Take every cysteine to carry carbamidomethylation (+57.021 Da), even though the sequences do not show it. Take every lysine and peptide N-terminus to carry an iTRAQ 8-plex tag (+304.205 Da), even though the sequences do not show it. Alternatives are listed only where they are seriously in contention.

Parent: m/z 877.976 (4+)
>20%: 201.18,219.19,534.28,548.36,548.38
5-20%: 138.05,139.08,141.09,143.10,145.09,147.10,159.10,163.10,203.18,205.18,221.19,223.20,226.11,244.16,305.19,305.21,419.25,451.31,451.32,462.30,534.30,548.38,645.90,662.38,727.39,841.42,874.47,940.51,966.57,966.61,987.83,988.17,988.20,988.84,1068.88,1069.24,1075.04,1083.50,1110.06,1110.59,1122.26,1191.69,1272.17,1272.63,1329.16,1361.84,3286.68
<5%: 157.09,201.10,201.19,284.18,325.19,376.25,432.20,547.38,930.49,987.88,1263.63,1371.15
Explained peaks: 534.28 = b(2), 966.57 = b(3), 419.25 = b(1), 1191.69 = b(5), 988.17 = b(20) 3+ isotope, 451.32 = y(1), 940.51 = y(5), 987.83 = b(20) 3+, 548.38 = y(2), 1110.06 = y(16) 2+, 1263.63 = y(19)-NH3 2+
Best hit: NDKPQVASESVDREYLEYNDPK
Reliability: 90%
Elemental formula: C132[13C]21H242N39[15N]3O51
Calculated mass: 3507.8250 Da
Bond coverage: 8 of 21
Measured neutral mass: 3507.875 Da
Residues whose order the peaks leave open: P4-Q5, A7-E17, Y18-D20

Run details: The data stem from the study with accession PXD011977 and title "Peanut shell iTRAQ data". This sample is of Arachis hypogaea origin. The sample: run type: fraction series; material: shell; extract: high-pH reversed-phase peptide fraction; itraq channels: mixed treatment conditions. enzyme=trypsin. The mass spectrometer used for acquisition was TripleTOF 5600.